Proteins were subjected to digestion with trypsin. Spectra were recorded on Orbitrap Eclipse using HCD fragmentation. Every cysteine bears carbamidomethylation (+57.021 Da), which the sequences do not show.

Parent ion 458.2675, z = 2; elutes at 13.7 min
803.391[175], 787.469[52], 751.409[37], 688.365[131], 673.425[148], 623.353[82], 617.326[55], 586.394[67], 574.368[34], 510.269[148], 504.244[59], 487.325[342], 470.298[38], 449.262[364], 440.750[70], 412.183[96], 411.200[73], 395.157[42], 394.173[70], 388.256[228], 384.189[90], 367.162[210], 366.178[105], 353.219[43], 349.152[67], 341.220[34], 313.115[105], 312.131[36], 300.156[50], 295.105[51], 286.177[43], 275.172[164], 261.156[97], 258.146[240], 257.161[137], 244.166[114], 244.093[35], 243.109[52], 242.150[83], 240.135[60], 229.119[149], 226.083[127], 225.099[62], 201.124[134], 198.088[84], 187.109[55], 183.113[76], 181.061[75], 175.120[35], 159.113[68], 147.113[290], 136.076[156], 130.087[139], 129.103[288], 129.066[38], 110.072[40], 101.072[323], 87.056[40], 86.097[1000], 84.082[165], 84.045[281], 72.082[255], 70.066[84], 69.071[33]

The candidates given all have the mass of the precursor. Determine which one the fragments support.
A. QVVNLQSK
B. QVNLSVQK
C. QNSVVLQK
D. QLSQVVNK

Final answer: C, QNSVVLQK. b and y ion matches: 2 for A, 3 for B, 9 for C and 4 for D.

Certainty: 99%
Ions assigned: 147.113 [y1]; 275.172 [y2]; 388.256 [y3]; 487.325 [y4]; 244.166 [y4 2+]; 586.394 [y5]; 673.425 [y6]; 787.469 [y7]; 243.109 [b2]; 129.103 [y1-H2O]; 130.087 [y1-NH3]; 257.161 [y2-H2O]; 258.146 [y2-NH3]; 470.298 [y4-NH3]; 225.099 [b2-H2O]; 226.083 [b2-NH3]; 312.131 [b3-H2O]; 313.115 [b3-NH3]; 411.200 [b4-H2O]; 412.183 [b4-NH3]; 510.269 [b5-H2O]; 623.353 [b6-H2O]; 751.409 [b7-H2O]; 101.072 [a1]; 449.262 [precursor-H2O 2+]; 159.113 [internal SV-CO]; 187.109 [internal SV]; 242.150 [internal LQ]; 286.177 [internal SVV]; 341.220 [internal VLQ]; 72.082 [imm. V]; 84.045 [imm. Q-NH3]; 84.082 [imm. K-NH3]; 86.097 [imm. L/I]; 87.056 [imm. N]